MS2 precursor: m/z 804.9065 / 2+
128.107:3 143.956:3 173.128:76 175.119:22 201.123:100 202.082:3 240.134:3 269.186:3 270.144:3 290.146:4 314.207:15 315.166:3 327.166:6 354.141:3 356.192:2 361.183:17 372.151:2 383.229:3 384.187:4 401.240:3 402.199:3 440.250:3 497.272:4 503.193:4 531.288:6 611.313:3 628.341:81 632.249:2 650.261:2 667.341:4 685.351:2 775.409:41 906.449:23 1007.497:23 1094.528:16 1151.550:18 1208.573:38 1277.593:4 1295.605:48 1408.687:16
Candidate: TVLSGGSTMFPGIADR 0.99
Monoisotopic mass: 1607.7977 Da | Explained intensity: 93% | Bond coverage: 13 of 15 | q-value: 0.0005 | Cleavage: one end was not made by the enzyme | Residues whose order the peaks leave open: T1-V2, G12-I13
Matched peaks: 175.119: y(1) +R, 290.146: y(2) +D, 361.183: y(3) +A, 531.288: y(5) +GI, 628.341: y(6) +P, 775.409: y(7) +F, 906.449: y(8) +M, 1007.497: y(9) +T, 1094.528: y(10) +S, 1151.550: y(11) +G, 1208.573: y(12) +G, 1295.605: y(13) +S, 1408.687: y(14) +L, 201.123: b(2) +TV, 314.207: b(3) +L, 401.240: b(4) +S, 611.313: y(6)-17, 1277.593: y(13)-18, 383.229: b(4)-18, 440.250: b(5)-18, 497.272: b(6)-18, 685.351: b(8)-18, 173.128: a(2), 202.082: internal-SGG, 315.166: internal-LSGG

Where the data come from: Species: Porites lobata. Sample conditions: material: coral fragment; extract: host S9 post-mitochondrial protein fraction, tryptic digest. Peptides were produced with trypsin as the protease. The peptide ions were fragmented by HCD; the mass spectrometer was Q Exactive.